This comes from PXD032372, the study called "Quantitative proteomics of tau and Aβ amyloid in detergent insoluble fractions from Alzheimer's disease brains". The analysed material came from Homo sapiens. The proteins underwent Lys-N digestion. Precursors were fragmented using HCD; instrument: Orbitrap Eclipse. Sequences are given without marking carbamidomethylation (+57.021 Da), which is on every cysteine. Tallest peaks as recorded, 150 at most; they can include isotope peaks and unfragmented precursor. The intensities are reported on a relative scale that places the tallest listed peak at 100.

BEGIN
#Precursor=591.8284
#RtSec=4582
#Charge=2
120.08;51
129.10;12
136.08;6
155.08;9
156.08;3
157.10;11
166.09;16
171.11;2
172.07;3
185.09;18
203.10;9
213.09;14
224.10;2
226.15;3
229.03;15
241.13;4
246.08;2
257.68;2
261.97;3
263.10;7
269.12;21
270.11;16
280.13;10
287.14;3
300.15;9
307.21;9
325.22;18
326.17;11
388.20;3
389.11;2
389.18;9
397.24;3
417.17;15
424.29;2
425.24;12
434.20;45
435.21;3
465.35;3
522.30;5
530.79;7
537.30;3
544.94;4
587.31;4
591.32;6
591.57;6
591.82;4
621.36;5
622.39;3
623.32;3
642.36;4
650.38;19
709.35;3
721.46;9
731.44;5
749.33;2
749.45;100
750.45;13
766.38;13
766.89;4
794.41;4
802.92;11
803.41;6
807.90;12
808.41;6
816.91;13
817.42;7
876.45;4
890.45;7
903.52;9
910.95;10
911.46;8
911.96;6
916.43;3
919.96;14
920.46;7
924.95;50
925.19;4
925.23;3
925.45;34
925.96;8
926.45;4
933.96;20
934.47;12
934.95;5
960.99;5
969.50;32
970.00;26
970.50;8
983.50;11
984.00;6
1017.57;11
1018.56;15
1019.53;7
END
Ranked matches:
#1 KPVPDLVPGNF (confidence 99%)
Chemical formula: C56H87N13O15; Precursor mass error: -1.9 ppm; Intensity explained: 40%; Backbone bonds with an ion: 7 of 10; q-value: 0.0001; Protein's organism: Homo sapiens; Observed mass: 1181.642 Da; Stretches of unproven order: K1-P2, P4-D5, P8-G9
Peak annotations:
166.09  y1 +F
280.13  y2 +N
434.20  y4 +PG
226.15  b2 +KP
325.22  b3 +V
537.30  b5 +PD
650.38  b6 +L
749.45  b7 +V
903.52  b9 +PG
1017.57  b10 +N
263.10  y2-NH3
417.17  y4-NH3
307.21  b3-H2O
731.44  b7-H2O
622.39  a6
721.46  a7
269.12  int PGN
326.17  int PDL
425.24  int VPDL
621.36  int PVPDLV
120.08  immonium F
435.21  y4 isotope
750.45  b7 isotope